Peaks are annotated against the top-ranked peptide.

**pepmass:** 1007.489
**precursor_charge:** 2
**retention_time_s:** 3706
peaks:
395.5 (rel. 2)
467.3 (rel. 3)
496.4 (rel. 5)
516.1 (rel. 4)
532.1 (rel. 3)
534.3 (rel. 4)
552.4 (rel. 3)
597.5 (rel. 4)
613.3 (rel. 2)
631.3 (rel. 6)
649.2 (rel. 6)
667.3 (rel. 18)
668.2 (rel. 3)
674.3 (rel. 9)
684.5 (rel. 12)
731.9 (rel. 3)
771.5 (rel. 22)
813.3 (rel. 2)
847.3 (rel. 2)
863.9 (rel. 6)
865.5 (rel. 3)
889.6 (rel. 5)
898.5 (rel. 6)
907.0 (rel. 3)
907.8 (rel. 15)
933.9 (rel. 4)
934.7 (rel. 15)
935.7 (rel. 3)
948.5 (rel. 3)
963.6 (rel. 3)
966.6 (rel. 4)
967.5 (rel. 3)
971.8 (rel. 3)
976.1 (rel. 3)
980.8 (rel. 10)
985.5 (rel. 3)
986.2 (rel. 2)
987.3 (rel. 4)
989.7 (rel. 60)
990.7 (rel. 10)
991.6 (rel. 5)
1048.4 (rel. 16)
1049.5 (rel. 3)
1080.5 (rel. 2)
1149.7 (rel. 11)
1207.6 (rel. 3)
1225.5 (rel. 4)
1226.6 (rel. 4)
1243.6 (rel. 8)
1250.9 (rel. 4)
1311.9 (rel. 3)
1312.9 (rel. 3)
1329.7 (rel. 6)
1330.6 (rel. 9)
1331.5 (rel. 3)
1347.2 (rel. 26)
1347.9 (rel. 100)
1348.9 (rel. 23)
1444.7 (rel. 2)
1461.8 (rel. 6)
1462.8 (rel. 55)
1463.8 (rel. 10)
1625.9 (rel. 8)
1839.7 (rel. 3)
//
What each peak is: 496.4 -> y4, 597.5 -> y5, 684.5 -> y6, 771.5 -> y7, 934.7 -> y8, 1048.4 -> y9, 1149.7 -> y10, 1347.9 -> y12, 674.3 -> y12^2, 1462.8 -> y13, 731.9 -> y13^2, 1625.9 -> y14, 907.8 -> y16^2, 552.4 -> b5, 667.3 -> b6, 865.5 -> b8, 966.6 -> b9, 1080.5 -> b10, 1243.6 -> b11, 1330.6 -> b12, 1329.7 -> y12-18, 1444.7 -> y13-18, 534.3 -> b5-18, 948.5 -> b9-18, 1226.6 -> b11-17, 668.2 -> b6 iso1, 935.7 -> y8 iso1, 967.5 -> b9 iso1, 1049.5 -> y9 iso1, 1331.5 -> b12 iso1, 1348.9 -> y12 iso1, 1463.8 -> y13 iso1
Best hit: VTSTYDPTTNYSSTTTLR[Label:13C(6)]
Match probability: 99%
Molecular formula: C79[13C]6H134N22O34; Explained intensity: 65%; From protein: Phosphatidylinositol 4,5-bisphosphate 5-phosphatase INP54 (INP54, Q08227); Taxon: Saccharomyces cerevisiae; Observed mass: 2012.963 Da

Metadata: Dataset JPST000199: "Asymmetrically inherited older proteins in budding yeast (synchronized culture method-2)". Source organism: Saccharomyces cerevisiae. Recorded for this sample: run type: fraction series; material: mother cells; time: one synchronized cell cycle from virgin G1 cells; fraction: 11. The proteins had been digested by trypsin. The mass spectrometer used for acquisition was LTQ Orbitrap. The fragment scans are low resolution (about ±0.5 m/z).